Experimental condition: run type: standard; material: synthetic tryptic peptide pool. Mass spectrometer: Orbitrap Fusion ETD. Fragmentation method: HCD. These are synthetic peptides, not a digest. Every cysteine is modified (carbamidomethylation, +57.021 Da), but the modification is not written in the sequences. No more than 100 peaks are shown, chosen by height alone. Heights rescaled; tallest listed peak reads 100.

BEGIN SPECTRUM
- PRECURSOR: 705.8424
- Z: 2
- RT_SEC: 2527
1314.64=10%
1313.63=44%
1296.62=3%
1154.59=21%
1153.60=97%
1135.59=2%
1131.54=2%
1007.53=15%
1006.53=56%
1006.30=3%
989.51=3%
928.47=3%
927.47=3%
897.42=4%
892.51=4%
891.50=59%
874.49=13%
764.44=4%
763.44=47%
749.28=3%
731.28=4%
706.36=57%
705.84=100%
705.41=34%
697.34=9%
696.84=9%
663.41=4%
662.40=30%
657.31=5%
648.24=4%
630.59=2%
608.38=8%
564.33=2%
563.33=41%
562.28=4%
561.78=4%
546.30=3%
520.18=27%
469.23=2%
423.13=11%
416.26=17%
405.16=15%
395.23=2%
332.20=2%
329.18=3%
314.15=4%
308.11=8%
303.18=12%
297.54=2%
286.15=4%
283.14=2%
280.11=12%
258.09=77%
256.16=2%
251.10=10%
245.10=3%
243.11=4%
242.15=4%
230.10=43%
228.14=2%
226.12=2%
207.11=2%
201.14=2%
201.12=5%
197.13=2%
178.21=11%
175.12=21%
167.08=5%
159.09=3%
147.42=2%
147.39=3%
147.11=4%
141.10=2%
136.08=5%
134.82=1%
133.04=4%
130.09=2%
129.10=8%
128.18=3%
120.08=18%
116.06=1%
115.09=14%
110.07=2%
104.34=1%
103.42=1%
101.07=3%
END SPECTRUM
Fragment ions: 175.12 (y1 +R), 303.18 (y2 +Q), 416.26 (y3 +L), 563.33 (y4 +F), 662.40 (y5 +V), 763.44 (y6 +T), 891.50 (y7 +Q), 1006.53 (y8 +D), 1153.60 (y9 +F), 1313.63 (y10 +C), 657.31 (y10 2+), 258.09 (b2 +PC), 405.16 (b3 +F), 520.18 (b4 +D), 648.24 (b5 +Q), 749.28 (b6 +T), 286.15 (y2-NH3), 546.30 (y4-NH3), 874.49 (y7-NH3), 989.51 (y8-NH3), 1135.59 (y9-H2O), 731.28 (b6-H2O), 230.10 (a2), 696.84 (p-H2O 2+), 705.84 (p 2+), 201.12 (TV internal), 242.15 (LQ internal), 280.11 (CF-CO internal), 308.11 (CF internal), 329.18 (QTV internal), 423.13 (CFD internal), 101.07 (immonium Q), 120.08 (immonium F), 133.04 (immonium C(cam)), 564.33 (y4 isotope), 663.41 (y5 isotope), 697.34 (p-H2O 2+ isotope), 764.44 (y6 isotope), 892.51 (y7 isotope), 1007.53 (y8 isotope), 1154.59 (y9 isotope), 1314.64 (y10 isotope)
Best candidate: PCFDQTVFLQR
Confidence in the match: confident
Modifications: only the fixed ones
Elemental formula: C63H95N17O18S
Monoisotopic mass: 1409.6762 Da
Precursor error: -4.2 ppm
Cleavages seen: 10 of 10